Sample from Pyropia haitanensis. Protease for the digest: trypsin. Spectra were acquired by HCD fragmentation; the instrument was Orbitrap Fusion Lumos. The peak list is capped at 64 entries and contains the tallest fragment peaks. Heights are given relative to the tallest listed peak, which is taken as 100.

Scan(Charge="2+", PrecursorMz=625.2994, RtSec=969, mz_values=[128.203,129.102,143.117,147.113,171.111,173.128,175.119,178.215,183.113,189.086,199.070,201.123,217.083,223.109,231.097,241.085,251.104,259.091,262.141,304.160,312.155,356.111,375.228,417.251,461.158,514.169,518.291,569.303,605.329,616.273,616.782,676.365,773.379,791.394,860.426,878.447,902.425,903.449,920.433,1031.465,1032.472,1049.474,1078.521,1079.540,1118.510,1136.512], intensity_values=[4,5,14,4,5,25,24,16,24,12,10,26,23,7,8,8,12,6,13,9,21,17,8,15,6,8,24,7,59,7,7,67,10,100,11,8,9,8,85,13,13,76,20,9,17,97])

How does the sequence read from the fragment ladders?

The precursor's neutral mass is 1248.584 Da, given m/z 625.2994 and charge 2+.

The y series goes from the C-terminus, and its starting value is water plus a proton (19.018):
y1 175.119: +156.101 = R
y2 304.160: +129.041 = E
y3 417.251: +113.091 = L/I
y4 518.291: +101.040 = T
y5 605.329: +87.038 = S
y6 676.365: +71.036 = A
y7 791.394: +115.029 = D
y8 920.433: +129.039 = E
y9 1049.474: +129.041 = E
y10 1136.512: +87.038 = S
Going from the last y ion to the whole peptide (MH+): 113.08 = L/I

The matching peptide is LSEEDASTLER; 1248.583 Da is its calculated mass. The ladders do not distinguish L from I.

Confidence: high, 99%
Assignments: 173.128 = a2+ | 175.119 = y1+ | 183.113 = b2-H2O+ | 189.086 = internal ST | 199.070 = internal SE-H2O | 201.123 = b2+ | 217.083 = internal SE | 231.097 = internal EE-CO | 259.091 = internal EE | 304.160 = y2+ | 312.155 = b3-H2O+ | 417.251 = y3+ | 518.291 = y4+ | 605.329 = y5+ | 616.782 = prec-NH3++ | 676.365 = y6+ | 773.379 = y7-H2O+ | 791.394 = y7+ | 902.425 = y8-H2O+ | 920.433 = y8+ | 1031.465 = y9-H2O+ | 1032.472 = y9-H2O+ iso1 | 1049.474 = y9+ | 1118.510 = y10-H2O+ | 1136.512 = y10+